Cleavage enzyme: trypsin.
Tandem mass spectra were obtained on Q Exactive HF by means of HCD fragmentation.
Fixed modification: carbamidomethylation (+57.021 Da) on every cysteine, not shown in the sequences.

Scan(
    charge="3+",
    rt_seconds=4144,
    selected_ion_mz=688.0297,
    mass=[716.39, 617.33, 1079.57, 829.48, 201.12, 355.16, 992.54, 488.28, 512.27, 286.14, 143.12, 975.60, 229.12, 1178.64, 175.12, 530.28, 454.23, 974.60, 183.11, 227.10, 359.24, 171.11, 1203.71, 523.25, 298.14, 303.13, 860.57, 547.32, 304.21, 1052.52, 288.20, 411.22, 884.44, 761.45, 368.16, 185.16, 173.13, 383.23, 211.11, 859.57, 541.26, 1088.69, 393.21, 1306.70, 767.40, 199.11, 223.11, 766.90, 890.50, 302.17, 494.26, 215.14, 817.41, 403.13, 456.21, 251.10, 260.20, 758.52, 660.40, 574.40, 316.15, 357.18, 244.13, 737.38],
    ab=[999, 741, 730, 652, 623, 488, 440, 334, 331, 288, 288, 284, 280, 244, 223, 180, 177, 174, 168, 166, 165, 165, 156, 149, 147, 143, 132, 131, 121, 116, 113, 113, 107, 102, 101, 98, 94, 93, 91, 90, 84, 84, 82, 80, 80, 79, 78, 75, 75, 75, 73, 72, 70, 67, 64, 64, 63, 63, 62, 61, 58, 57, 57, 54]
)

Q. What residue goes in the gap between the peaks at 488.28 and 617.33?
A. gap=129.05; residue=glutamate (E); residue mass=129.04

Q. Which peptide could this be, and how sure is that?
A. {"EVSLTPEQVSYLVEEAIR": 0.99}

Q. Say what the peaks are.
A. 175.12 y1, 288.20 y2, 359.24 y3, 488.28 y4, 617.33 y5, 716.39 y6, 829.48 y7, 992.54 y8, 1079.57 y9, 1178.64 y10, 1306.70 y11, 766.90 y13^2, 229.12 b2, 316.15 b3, 530.28 b5, 884.44 b8, 211.11 b2-H2O, 298.14 b3-H2O, 411.22 b4-H2O, 512.27 b5-H2O, 1052.52 b10-H2O, 201.12 a2, 171.11 internal TP-CO, 199.11 internal TP, 215.14 internal LT, 223.11 internal SY-CO, 227.10 internal PE, 251.10 internal SY, 302.17 internal SLT, 355.16 internal PEQ, 357.18 internal EQV, 454.23 internal PEQV, 456.21 internal TPEQ, 541.26 internal PEQVS, 767.40 y13^2 iso1

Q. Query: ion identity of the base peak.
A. The peak at m/z 716.39 is the ion y6, which here means the last 6 residues (VEEAIR), charge 1+.

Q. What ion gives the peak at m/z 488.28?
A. The peak at m/z 488.28 belongs to y4, i.e. the last 4 residues (EAIR), charge 1+.

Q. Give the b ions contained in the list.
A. b2, b3, b5 and b8.